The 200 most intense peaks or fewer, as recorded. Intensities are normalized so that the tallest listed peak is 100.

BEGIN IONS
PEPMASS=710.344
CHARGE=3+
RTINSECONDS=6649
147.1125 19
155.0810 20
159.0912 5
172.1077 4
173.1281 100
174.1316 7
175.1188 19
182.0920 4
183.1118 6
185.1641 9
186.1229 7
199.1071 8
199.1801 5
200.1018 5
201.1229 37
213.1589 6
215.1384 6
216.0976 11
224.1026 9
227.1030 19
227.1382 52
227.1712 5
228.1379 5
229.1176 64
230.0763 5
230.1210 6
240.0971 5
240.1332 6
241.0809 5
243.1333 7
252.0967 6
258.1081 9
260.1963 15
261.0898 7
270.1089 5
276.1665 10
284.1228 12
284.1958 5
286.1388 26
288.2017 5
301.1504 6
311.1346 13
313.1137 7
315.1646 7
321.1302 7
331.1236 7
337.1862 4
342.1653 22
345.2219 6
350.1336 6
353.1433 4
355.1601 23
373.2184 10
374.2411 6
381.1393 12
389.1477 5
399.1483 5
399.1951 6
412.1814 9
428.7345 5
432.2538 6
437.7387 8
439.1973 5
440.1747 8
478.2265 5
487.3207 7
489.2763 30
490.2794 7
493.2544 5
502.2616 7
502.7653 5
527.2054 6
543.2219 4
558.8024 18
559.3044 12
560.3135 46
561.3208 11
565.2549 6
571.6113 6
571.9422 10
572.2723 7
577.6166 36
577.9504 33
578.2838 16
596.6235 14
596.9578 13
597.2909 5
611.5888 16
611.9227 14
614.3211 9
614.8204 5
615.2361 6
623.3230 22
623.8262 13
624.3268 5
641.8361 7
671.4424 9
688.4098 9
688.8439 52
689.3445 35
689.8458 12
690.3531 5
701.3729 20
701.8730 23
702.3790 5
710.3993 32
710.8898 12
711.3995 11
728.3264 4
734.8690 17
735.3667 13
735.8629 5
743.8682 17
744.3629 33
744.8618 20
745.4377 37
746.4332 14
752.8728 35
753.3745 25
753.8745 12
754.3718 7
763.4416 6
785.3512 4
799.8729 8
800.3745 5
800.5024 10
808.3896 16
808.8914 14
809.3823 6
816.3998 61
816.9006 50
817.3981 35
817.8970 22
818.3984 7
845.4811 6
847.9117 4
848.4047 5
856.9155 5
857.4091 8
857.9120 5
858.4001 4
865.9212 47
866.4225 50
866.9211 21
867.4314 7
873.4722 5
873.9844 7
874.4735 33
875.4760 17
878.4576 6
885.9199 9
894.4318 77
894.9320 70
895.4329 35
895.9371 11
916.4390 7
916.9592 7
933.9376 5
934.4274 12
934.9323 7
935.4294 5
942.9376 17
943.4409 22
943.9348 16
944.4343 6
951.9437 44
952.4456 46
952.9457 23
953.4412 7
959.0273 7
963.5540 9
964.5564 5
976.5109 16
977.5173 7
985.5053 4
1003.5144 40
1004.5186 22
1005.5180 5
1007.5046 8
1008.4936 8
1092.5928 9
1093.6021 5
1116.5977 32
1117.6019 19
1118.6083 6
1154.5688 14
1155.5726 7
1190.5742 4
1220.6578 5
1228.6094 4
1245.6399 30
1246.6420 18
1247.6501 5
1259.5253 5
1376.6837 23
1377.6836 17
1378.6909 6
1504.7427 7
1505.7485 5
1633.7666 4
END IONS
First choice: (+42.01)-ALDGPEQMELEEGKAGSGLR
Posterior probability: 99%
PTMs: acetylation on the N-terminus | Elemental formula: C88H145N25O34S | Monoisotopic mass: 2128.0106 Da | Intensity explained: 62% | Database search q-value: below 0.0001
Assigned peaks: 155.0810 is internal GP | 175.1188 is y1 | 186.1229 is internal GK | 199.1071 is internal PE-CO | 201.1229 is internal LD-CO | 215.1384 is internal EL-CO | 216.0976 is internal AGS | 227.1030 is internal PE | 227.1382 is b2 | 229.1176 is internal LD | 230.1210 is internal LD 13C | 240.0971 is internal EQ-H2O | 243.1333 is internal EL | 258.1081 is internal EQ | 261.0898 is internal ME | 270.1089 is internal DGP | 284.1228 is internal GPE | 286.1388 is internal LDG | 288.2017 is y2 | 315.1646 is internal EGK | 342.1653 is b3 | 345.2219 is y3 | 355.1601 is internal PEQ | 373.2184 is y8++ | 389.1477 is internal EQM | 399.1483 is internal DGPE | 412.1814 is internal GPEQ | 428.7345 is y9-H2O++ | 432.2538 is y4 | 437.7387 is y9++ | 478.2265 is b5-H2O | 489.2763 is y5 | 490.2794 is y5 13C | 493.2544 is y10-H2O++ | 502.2616 is y10++ | 502.7653 is y10++ 13C | 558.8024 is y11++ | 559.3044 is y11++ 13C | 560.3135 is y6 | 561.3208 is y6 13C | 596.6235 is y17+++ | 596.9578 is y17+++ 13C | 597.2909 is y17+++ 13C2 | 614.3211 is y12-H2O++ | 614.8204 is y12-H2O++ 13C | 623.3230 is y12++ | 623.8262 is y12++ 13C | 624.3268 is y12++ 13C2 | 688.4098 is y7 | 688.8439 is y13++ | 689.3445 is y13++ 13C | 689.8458 is y13++ 13C2 | 690.3531 is y13++ 13C3 | 728.3264 is internal PEQMEL | 743.8682 is y14-H2O++ | 744.3629 is y14-NH3++ | 744.8618 is y14-NH3++ 13C | 752.8728 is y14++ | 753.3745 is y14++ 13C | 753.8745 is y14++ 13C2 | 754.3718 is y14++ 13C3 | 785.3512 is b14++ | 808.3896 is y15-H2O++ | 808.8914 is y15-H2O++ 13C | 856.9155 is y16-H2O++ | 857.4091 is y16-NH3++ | 857.9120 is y16-NH3++ 13C | 865.9212 is y16++ | 866.4225 is y16++ 13C | 866.9211 is y16++ 13C2 | 874.4735 is y9 | 875.4760 is y9 13C | 885.9199 is y17-NH3++ | 894.4318 is y17++ | 894.9320 is y17++ 13C | 895.4329 is y17++ 13C2 | 895.9371 is y17++ 13C3 | 942.9376 is y18-H2O++ | 943.4409 is y18-H2O++ 13C | 943.9348 is y18-H2O++ 13C2 | 944.4343 is y18-H2O++ 13C3 | 951.9437 is y18++ | 952.4456 is y18++ 13C | 952.9457 is y18++ 13C2 | 953.4412 is y18++ 13C3 | 985.5053 is y10-H2O | 1003.5144 is y10 | 1004.5186 is y10 13C | 1005.5180 is y10 13C2 | 1008.4936 is y19++ | 1116.5977 is y11 | 1117.6019 is y11 13C | 1118.6083 is y11 13C2 | 1228.6094 is y12-NH3 | 1245.6399 is y12 | 1246.6420 is y12 13C | 1247.6501 is y12 13C2 | 1376.6837 is y13 | 1377.6836 is y13 13C | 1378.6909 is y13 13C2 | 1504.7427 is y14 | 1505.7485 is y14 13C | 1633.7666 is y15
Likely interfering peptide: QAQEYEALLNIK (2+, m/z 710.38): 147.1125 is y1 | 200.1018 is b2 | 260.1963 is y2 | 374.2411 is y3 | 487.3207 is y4 | 671.4424 is y6 | 963.5540 is y8 | 1092.5928 is y9

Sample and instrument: Species listed for the study: Homo sapiens and Mus musculus. The peptides come from proteins digested with trypsin. Acquisition instrument: Q Exactive.